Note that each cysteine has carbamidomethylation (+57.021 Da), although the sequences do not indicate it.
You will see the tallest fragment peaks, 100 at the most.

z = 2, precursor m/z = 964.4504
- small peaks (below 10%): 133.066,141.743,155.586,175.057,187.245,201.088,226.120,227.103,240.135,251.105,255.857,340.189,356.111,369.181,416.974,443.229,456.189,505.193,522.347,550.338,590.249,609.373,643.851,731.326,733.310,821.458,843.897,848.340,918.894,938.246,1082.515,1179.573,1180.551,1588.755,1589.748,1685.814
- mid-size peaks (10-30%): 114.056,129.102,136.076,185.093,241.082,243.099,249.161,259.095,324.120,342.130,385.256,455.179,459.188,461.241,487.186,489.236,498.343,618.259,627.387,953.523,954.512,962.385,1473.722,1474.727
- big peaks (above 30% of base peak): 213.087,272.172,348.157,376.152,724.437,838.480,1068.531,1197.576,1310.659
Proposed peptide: (+42.01)-AEPDYIEDDNPELIRP
Probability correct: 99%
Modified residues: acetylation on the N-terminus; Molecular formula: C84H126N20O32; Calculated monoisotopic mass: 1926.8847 Da; Precursor error: +0.8 ppm; Explained intensity: 70%; Bonds covered: 13 of 15; From protein: Protein FAM107B (FAM107B, Q9H098); Protein positions: 2-17; Observed mass: 1926.886 Da; Order taken from the database: R15-P16
Peak assignments:
114.056: b1
136.076: Imm-Y
185.093: internal PD-CO
213.087: internal PD
227.103: internal EP
243.099: b2
272.172: y2
324.120: internal EPD-H2O
340.189: internal PEL
342.130: internal EPD
376.152: internal PDY
385.256: y3
455.179: b4
489.236: internal PDYI
498.343: y4
505.193: internal EPDY
609.373: y5-H2O
627.387: y5
724.437: y6
731.326: b6
733.310: internal PDYIED
821.458: y7-NH3
838.480: y7
1068.531: y9
1179.573: y10-H2O
1180.551: y10-NH3
1197.576: y10
1310.659: y11
1473.722: y12
1474.727: y12 13C
1588.755: y13
1589.748: y13 13C
1685.814: y14

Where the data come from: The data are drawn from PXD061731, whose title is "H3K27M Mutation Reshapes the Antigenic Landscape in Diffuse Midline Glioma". organism=Homo sapiens. Conditions of this sample: strain: BT245; material: cells; genotype: H3K27M mutant (parental); health: diffuse midline glioma, H3K27-altered; treatment: untreated; medium: tumour stem medium; extract: HLA class I immunoprecipitation (W6/32). Digestion: none; peptides measured without protease treatment. Fragmentation: HCD; instrument: Orbitrap Exploris 480.